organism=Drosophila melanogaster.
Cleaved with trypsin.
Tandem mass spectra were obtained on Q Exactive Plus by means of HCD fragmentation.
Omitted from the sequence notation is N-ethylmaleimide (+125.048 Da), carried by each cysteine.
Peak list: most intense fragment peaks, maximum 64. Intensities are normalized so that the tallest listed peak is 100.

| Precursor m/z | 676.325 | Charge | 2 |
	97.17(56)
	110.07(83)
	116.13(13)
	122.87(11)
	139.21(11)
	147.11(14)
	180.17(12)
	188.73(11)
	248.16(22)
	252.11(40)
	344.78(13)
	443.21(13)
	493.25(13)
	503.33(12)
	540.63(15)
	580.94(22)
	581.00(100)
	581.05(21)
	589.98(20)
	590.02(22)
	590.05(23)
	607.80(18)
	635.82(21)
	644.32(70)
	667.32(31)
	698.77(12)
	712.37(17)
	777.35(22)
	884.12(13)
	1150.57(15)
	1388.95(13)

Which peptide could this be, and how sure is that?
HNQIM[Oxidation]HPTETK
P(correct): 0.99

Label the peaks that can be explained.
imm(H) at 110.07, y1+ at 147.11, y2+ at 248.16, b2+ at 252.11, b4+ at 493.25, y10++ at 607.80, parent-CH4SO++ at 644.32, parent-H2O++ at 667.32, y6+ at 712.37, b6+ at 777.35